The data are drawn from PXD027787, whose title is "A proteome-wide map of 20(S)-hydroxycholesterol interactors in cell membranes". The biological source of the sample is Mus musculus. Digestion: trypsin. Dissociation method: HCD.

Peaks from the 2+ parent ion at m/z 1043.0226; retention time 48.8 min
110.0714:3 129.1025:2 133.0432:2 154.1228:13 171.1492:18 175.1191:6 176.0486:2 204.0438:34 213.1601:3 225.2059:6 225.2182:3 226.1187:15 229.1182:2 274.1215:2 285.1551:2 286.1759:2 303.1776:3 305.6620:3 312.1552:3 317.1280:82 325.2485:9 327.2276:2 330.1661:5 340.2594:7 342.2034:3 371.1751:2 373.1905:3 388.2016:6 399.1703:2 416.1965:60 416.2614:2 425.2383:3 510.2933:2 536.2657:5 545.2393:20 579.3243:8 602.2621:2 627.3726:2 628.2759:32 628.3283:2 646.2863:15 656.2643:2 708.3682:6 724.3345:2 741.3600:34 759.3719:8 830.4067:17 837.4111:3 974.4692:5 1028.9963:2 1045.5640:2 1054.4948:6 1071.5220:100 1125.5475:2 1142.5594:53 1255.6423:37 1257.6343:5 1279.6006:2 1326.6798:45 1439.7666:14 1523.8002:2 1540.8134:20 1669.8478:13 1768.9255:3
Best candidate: [+43.0058]-C[+57.0215]LVETLALAPHEEYIQR
Certainty: 0.90
PTMs: carbamylation on the N-terminus and carbamidomethylation on C1; Elemental formula: C91H145N25O29S; Error: -2.6 ppm; Matched intensity: 85%; Bonds covered: 16 of 16; Organism: Mus musculus; Observed mass: 2084.031 Da; Order taken from the database: none
Peak assignments: {"y1+": 175.12, "y2+": 303.18, "y3+": 416.26, "y4+": 579.32, "y5+": 708.37, "y6+": 837.41, "y7+": 974.47, "y8+": 1071.52, "y8++": 536.27, "y9+": 1142.56, "y10+": 1255.64, "y10++": 628.33, "y11+": 1326.68, "y12+": 1439.77, "y13+": 1540.81, "y14+": 1669.85, "y15+": 1768.93, "b1+": 204.04, "b2+": 317.13, "b3+": 416.20, "b4+": 545.24, "b5+": 646.29, "b6+": 759.37, "b7+": 830.41, "y8-NH3+": 1054.49, "b5-H2O+": 628.28, "b6-H2O+": 741.36, "a1+": 176.05, "a3+": 388.20, "internal LV": 213.16, "internal VE": 229.12, "internal TLA": 286.18, "internal VET-H2O": 312.16, "internal VET": 330.17, "internal LVE": 342.20, "internal PHEEY": 656.26, "immonium H": 110.07, "immonium C(cam)": 133.04}